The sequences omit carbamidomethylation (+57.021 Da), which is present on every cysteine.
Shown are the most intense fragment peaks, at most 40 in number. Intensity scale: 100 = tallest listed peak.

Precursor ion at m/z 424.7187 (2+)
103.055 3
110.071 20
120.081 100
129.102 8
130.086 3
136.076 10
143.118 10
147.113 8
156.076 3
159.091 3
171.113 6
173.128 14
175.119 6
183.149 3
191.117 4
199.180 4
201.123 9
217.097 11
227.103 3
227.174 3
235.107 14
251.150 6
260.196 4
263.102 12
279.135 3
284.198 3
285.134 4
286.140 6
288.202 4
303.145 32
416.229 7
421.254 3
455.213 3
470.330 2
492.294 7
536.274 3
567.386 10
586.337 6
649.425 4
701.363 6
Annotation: 110.07 is imm(H); 120.08 is imm(F); 143.12 is internal AV-CO; 171.11 is internal AV; 235.11 is a2+; 251.15 is internal IH; 263.10 is b2+; 284.20 is internal AVI; 285.13 is y2-H2O+; 286.14 is internal DAV; 303.15 is y2+; 416.23 is y3+; 421.25 is internal AVIH; 586.34 is y5+; 701.36 is y6+
Ranking:
1. FDAVIHF 90%
PTMs: none; Mass error: +0.0 ppm; Explained intensity: 64%; Backbone bonds with an ion: 4 of 6; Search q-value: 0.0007; Observed mass: 847.423 Da; Termini: one end was not made by the enzyme

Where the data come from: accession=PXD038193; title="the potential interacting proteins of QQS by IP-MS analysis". Organism: Arabidopsis thaliana. Sample details: material: anthers; time: flower stage 12-15; genotype: QQS overexpression (35S:QQS-Flag); extract: anti-FLAG immunoprecipitation. Digestion protease: trypsin. Acquisition details: instrument LTQ, fragmentation HCD.